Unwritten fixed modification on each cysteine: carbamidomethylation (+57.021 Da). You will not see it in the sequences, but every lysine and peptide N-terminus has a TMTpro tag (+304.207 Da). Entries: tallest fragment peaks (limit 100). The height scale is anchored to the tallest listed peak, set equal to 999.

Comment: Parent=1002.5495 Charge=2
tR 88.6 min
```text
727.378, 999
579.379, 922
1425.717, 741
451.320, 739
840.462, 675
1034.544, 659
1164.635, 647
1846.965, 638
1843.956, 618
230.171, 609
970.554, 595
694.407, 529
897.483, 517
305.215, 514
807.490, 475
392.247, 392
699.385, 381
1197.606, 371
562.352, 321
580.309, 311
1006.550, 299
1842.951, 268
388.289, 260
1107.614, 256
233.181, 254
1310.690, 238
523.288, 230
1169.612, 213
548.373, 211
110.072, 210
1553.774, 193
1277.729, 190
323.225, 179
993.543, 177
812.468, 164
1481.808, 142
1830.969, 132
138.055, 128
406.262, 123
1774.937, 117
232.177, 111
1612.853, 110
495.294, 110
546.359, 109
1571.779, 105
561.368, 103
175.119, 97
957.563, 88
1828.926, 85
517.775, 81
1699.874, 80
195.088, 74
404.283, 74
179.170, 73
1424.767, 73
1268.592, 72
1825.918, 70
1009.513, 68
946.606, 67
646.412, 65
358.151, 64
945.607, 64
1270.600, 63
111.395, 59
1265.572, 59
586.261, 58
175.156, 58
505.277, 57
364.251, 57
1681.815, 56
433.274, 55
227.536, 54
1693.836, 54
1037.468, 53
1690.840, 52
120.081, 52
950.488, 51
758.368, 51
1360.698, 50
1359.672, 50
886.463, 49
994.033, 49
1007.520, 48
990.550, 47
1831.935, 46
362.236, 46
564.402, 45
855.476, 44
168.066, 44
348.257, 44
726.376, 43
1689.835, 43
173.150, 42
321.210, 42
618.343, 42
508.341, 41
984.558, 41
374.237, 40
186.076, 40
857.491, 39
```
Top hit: SMGFIGHYLDQK [almost certain, 99%]
Modifications: only the fixed ones; Calculated monoisotopic mass: 2003.0796 Da; Share of listed intensity explained: 66%; Bonds covered: 11 of 11; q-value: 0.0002; Source protein: ATP-citrate synthase (ACLY, P53396); Location: 1066-1077; Species: Homo sapiens; Measured neutral mass: 2003.084 Da; Residues the ladder does not order: none
Fragment matches:
mz,ion
110.072,imm. H
120.081,imm. F
195.088,GH internal
305.215,whole tag
358.151,GHY internal
364.251,a1
392.247,b1
451.320,y1
495.294,a2
505.277,b2-H2O
517.775,b7 2+
523.288,b2
561.368,y2-H2O
562.352,y2-NH3
579.379,y2
580.309,b3
694.407,y3
699.385,a4
727.378,b4
807.490,y4
812.468,a5
840.462,b5
897.483,b6
970.554,y5
993.543,precursor-H2O 2+
994.033,precursor-NH3 2+
1006.550,a7
1034.544,b7
1107.614,y6
1164.635,y7
1169.612,a8
1197.606,b8
1277.729,y8
1310.690,b9
1425.717,b10
1481.808,y10
1553.774,b11
1612.853,y11

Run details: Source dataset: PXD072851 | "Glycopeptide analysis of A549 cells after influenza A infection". The sample: organism: Homo sapiens; influenza A virus; strain: A549; material: cells; fraction: F14. For digestion, trypsin was used. MS/MS fragmentation: HCD.